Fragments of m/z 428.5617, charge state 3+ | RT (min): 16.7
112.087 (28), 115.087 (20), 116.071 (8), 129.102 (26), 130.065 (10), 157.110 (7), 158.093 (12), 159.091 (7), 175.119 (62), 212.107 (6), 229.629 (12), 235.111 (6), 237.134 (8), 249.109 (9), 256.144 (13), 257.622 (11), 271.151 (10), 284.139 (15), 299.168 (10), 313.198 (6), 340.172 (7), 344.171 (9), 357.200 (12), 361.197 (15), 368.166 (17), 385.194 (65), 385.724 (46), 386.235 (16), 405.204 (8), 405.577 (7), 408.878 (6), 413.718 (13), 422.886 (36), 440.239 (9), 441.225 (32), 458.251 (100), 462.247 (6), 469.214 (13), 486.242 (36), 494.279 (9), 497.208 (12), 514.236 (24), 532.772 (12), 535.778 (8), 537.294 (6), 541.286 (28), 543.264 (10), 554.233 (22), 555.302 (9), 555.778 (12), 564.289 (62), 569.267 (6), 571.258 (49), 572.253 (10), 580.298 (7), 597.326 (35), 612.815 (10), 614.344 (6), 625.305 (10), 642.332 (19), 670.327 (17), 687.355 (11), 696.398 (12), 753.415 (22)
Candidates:
* RGGNEGVRPWR: firm
Modifications: none; Formula: C54H86N22O15; Monoisotopic mass: 1282.6643 Da; Explained intensity: 78%; Bond coverage: 10 of 10
Assigned peaks: 112.087 imm R-NH3; 157.110 y1-H2O; 158.093 y1-NH3; 159.091 imm W; 175.119 y1; 229.629 y3 2+; 249.109 b5-NH3 2+; 256.144 int(PW-CO); 257.622 b5 2+; 271.151 b3; 284.139 int(PW); 299.168 y4-NH3 2+; 313.198 int(GVR); 344.171 y2-NH3; 357.200 a4; 361.197 y2; 368.166 b4-NH3; 385.194 b4; 385.724 y6 2+; 405.204 b8-NH3 2+; 413.718 b8 2+; 422.886 p-NH3 3+; 440.239 y3-H2O; 441.225 y3-NH3; 458.251 y3; 462.247 b9 2+; 486.242 a5; 497.208 b5-NH3; 514.236 b5; 535.778 y9 2+; 543.264 a6; 554.233 b6-NH3; 555.778 y10-NH3 2+; 564.289 y10 2+; 571.258 b6; 597.326 y4-NH3; 642.332 a7; 670.327 b7; 696.398 y5-NH3; 753.415 y6-NH3

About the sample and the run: Fragmentation was carried out by HCD. The sample consists of synthetic peptides.